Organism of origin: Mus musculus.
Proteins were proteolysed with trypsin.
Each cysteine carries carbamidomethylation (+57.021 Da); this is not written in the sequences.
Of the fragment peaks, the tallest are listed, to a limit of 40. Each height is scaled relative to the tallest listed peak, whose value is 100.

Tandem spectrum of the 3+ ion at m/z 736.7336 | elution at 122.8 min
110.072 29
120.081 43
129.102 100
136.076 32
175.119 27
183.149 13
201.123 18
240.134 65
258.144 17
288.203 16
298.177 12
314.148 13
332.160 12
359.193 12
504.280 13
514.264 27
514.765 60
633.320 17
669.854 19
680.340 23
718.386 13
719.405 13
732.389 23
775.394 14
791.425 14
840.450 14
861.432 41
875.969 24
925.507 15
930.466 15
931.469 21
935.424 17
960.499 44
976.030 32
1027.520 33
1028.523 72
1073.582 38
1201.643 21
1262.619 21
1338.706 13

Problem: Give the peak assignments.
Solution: 240.134: b2-H2O, 960.499: y8, 861.432: y7, 1073.582: y9, 976.030: y17²⁺, 110.072: imm(H), 175.119: y1, 875.969: y15²⁺, 732.389: y6, 1201.643: y10, 669.854: y11²⁺, 201.123: internal-TV, 633.320: y5, 258.144: b2, 925.507: y16²⁺, 840.450: y14²⁺, 504.280: y4, 1338.706: y11, 359.193: b3

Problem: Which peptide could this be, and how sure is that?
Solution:
#1 EKTVAVLEHQLVEVEETVR: confident
Looks chimeric with: IPSFPPDLGFPER (2+), giving 298.177: b3, 718.386: y6, 930.466: y8, 1027.520: y9